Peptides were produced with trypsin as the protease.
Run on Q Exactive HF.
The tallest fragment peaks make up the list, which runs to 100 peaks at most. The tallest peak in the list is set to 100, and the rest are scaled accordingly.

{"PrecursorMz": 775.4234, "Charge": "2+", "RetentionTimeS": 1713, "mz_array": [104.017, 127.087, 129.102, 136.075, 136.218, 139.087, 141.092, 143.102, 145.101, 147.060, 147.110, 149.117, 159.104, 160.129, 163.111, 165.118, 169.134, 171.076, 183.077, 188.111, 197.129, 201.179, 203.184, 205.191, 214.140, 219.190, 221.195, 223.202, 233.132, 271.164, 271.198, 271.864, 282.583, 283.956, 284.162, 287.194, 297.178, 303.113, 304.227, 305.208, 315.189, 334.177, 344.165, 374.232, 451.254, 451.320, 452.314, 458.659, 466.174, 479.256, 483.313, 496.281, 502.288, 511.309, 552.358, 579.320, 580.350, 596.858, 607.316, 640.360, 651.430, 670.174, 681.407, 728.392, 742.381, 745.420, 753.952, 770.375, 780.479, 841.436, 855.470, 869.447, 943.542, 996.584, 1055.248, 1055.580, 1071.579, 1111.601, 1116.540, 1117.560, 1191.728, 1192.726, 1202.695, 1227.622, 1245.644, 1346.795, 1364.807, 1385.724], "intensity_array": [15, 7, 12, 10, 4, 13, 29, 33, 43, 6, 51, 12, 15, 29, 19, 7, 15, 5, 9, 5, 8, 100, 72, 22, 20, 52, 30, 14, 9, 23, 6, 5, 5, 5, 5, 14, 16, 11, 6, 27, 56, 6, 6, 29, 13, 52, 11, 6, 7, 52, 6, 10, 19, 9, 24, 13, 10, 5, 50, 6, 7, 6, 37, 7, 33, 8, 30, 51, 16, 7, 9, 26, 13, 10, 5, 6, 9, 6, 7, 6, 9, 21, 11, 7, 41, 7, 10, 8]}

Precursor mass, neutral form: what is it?
Mass (neutral) 1548.832 Da, computed as (m/z − 1.00728) × 2.

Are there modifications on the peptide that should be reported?
Yes, namely an iTRAQ 8-plex tag on the N-terminus, propionamide on C1 and an iTRAQ 8-plex tag on K7.

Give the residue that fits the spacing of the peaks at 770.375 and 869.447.
The separation is 99.072, consistent with valine (V) at residue mass 99.068.

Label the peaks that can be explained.
136.075 imm Y, 451.320 y1, 479.256 b1, 579.320 a2, 580.350 y2, 607.316 b2, 681.407 y3, 742.381 a3, 770.375 b3, 780.479 y4, 869.447 b4, 943.542 y5, 1071.579 y6

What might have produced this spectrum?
{"[+304.2054]-C[+71.0371]QYVTEK[+304.2054]": "90%"}

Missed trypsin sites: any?
No, none.